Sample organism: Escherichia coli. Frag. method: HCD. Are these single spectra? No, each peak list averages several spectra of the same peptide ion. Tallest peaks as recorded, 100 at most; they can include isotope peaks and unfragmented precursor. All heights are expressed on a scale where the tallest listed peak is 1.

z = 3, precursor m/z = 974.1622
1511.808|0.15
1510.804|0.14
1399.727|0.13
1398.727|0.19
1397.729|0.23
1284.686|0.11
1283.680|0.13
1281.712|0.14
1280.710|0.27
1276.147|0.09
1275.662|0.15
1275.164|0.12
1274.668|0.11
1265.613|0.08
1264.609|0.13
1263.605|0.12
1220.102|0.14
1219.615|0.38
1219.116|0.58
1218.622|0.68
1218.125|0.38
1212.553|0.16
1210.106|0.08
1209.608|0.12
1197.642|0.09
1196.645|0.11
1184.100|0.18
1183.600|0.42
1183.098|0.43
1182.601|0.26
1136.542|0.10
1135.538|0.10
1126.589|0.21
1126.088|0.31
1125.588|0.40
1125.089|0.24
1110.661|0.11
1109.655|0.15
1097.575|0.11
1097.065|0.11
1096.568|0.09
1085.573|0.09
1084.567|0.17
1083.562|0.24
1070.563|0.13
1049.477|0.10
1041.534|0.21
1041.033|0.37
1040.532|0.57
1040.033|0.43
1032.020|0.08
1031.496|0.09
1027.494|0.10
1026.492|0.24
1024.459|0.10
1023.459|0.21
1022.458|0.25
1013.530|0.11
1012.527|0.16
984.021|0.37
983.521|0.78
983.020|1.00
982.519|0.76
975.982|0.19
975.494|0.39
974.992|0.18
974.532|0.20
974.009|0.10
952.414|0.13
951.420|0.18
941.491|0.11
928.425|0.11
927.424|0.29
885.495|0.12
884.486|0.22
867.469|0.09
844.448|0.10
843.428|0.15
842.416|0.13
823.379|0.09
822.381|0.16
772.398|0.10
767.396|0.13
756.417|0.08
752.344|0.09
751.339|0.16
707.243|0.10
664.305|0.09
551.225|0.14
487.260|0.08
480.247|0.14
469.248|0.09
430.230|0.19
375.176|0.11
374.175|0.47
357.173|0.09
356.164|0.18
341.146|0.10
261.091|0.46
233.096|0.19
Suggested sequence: LGLASSN[+0.9840]LQPGFTLSGLGALAEASLTC[+57.0215]DR
P(correct): 85%
PTMs: deamidation on N7 and carbamidomethylation on C27
Elemental formula: C125H206N34O44S
Order taken from the database: L1-P10, G11-L17, G18-A19, T26-R29
Identified fragments:
b10 isotope 983.52
b10 982.52
y9 1022.46
y9 isotope 1023.46
y8 951.42
y6 751.34
y7 822.38
y4 551.23
y12 isotope 1264.61
y8 isotope 952.41
y12 1263.61
y9 2nd isotope 1024.46
y10 isotope 1136.54
y10 1135.54
b9-H2O 867.47
y5 664.31
y7 isotope 823.38
y6 isotope 752.34
y12 2nd isotope 1265.61